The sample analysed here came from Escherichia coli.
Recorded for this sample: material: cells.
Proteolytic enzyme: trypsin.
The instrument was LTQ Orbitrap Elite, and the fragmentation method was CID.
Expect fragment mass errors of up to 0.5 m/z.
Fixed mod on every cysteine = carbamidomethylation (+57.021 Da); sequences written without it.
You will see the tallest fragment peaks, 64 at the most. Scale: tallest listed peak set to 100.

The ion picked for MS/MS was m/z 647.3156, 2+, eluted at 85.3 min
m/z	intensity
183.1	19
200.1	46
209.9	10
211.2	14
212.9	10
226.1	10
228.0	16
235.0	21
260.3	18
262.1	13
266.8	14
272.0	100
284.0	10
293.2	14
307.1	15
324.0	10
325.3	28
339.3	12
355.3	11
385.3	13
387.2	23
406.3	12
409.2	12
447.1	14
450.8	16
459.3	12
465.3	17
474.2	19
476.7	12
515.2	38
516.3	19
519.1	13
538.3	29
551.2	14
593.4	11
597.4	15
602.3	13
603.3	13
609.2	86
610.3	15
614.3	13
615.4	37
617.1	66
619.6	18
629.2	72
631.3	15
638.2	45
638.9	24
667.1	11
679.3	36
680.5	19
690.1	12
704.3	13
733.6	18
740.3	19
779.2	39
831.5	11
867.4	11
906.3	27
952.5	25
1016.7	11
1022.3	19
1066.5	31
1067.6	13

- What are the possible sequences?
  QVNPDMADYIK - 99%

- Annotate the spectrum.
  a2+ 200.1 | b2-NH3+ 211.2 | b2+ 228.0 | y2+ 260.3 | b3-H2O+ 324.0 | y3-NH3+ 406.3 | y8++ 476.7 | y4+ 538.3 | y5+ 609.2 | y5+ isotope 610.3 | parent-H2O++ 638.2 | y6+ 740.3 | y8+ 952.5 | y9+ 1066.5 | y9+ isotope 1067.6

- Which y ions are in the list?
  y2, y4, y5, y6, y8 and y9.

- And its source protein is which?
  Peptidoglycan D,D-transpeptidase FtsI (ftsI, P0AD69), residues 142 to 152.

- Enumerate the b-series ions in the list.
  b2.

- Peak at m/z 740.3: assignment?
  m/z 740.3 is y6+: the last 6 residues (MADYIK), charge 1+.